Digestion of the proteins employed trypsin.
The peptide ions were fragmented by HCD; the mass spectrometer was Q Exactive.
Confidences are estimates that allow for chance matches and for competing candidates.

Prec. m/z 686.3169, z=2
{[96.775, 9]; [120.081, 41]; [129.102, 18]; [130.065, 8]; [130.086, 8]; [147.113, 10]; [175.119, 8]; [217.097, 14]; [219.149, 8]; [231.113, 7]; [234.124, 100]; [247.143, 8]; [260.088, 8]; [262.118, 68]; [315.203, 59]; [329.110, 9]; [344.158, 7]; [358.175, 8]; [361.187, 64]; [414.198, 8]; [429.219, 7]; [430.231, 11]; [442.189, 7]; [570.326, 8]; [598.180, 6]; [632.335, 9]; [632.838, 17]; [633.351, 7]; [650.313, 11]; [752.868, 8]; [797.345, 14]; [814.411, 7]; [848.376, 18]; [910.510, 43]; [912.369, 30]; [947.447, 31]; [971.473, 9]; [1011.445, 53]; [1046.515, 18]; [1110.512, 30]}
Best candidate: NFVVDM(ox)GYDPAK
Match confidence: 99%
PTMs: oxidation on M6
Molecular formula: C61H90N14O20S
Theoretical neutral mass: 1370.6177 Da
Precursor mass error: +1.2 ppm
Explained intensity: 75%
Bond coverage: 8 of 11
Neutral mass: 1370.619 Da
Marked peaks:
234.124  a2
262.118  b2
361.187  b3
315.203  y3
1011.445  y9
120.081  F immonium
947.447  y9-CH4SO
1110.512  y10
912.369  y8
129.102  y1-H2O
848.376  y8-CH4SO
1046.515  y10-CH4SO
797.345  y7
650.313  y6
430.231  y4
147.113  y1
130.086  y1-NH3
219.149  int(FV-CO)
247.143  int(FV)
344.158  b3-NH3